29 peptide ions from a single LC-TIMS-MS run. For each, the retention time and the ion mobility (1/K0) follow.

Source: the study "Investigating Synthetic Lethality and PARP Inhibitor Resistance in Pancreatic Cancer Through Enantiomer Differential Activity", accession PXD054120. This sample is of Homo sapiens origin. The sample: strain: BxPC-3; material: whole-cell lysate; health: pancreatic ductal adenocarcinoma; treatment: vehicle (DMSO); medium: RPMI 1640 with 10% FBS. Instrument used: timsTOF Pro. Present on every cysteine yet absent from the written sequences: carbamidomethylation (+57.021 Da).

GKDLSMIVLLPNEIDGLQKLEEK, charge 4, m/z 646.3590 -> 1/K0 0.904, RT 48.3 min
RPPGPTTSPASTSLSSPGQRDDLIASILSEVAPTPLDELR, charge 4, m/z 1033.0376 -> 1/K0 0.949, RT 55.6 min
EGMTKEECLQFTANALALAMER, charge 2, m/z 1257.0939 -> 1/K0 1.283, RT 46.4 min
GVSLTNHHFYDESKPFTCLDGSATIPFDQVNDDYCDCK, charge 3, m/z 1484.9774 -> 1/K0 1.126, RT 40.1 min
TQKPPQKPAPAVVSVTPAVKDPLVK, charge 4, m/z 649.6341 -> 1/K0 0.969, RT 27.2 min
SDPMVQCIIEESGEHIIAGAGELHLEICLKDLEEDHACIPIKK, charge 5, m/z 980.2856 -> 1/K0 1.094, RT 52.2 min
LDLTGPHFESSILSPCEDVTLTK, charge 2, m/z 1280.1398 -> 1/K0 1.307, RT 43.8 min
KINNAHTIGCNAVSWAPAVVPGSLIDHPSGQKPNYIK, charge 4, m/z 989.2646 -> 1/K0 1.102, RT 34.6 min
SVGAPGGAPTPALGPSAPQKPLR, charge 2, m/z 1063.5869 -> 1/K0 1.162, RT 26.3 min
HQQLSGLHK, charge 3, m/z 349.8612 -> 1/K0 0.665, RT 10.5 min
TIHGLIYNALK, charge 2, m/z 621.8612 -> 1/K0 0.934, RT 30.1 min
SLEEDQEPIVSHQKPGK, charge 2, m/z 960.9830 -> 1/K0 1.089, RT 16.9 min
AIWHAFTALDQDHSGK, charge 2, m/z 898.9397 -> 1/K0 1.130, RT 30.6 min
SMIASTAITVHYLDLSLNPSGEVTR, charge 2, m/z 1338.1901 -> 1/K0 1.401, RT 47.2 min
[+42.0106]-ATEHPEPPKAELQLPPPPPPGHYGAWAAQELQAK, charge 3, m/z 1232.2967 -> 1/K0 1.114, RT 39.4 min
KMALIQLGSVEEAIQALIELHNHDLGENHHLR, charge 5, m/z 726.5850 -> 1/K0 0.929, RT 52.0 min
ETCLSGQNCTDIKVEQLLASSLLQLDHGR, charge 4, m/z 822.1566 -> 1/K0 0.984, RT 50.7 min
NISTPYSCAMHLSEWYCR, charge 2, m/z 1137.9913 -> 1/K0 1.200, RT 39.3 min
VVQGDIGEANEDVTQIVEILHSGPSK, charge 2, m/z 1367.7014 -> 1/K0 1.361, RT 47.9 min
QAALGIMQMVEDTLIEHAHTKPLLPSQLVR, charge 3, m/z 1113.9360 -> 1/K0 1.149, RT 54.1 min
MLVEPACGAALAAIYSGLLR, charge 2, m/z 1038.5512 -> 1/K0 1.184, RT 57.3 min
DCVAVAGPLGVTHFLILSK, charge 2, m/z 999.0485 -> 1/K0 1.229, RT 49.5 min
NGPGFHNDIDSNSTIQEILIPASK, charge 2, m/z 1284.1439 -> 1/K0 1.272, RT 40.6 min
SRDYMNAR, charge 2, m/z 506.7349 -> 1/K0 0.819, RT 11.5 min
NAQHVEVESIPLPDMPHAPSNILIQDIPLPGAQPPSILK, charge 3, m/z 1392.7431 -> 1/K0 1.166, RT 52.5 min
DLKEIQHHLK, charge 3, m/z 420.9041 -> 1/K0 0.703, RT 15.3 min
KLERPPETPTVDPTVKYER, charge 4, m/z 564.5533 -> 1/K0 0.867, RT 21.8 min
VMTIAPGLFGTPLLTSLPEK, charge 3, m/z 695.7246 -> 1/K0 0.961, RT 55.6 min
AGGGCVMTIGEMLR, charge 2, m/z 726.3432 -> 1/K0 0.978, RT 39.6 min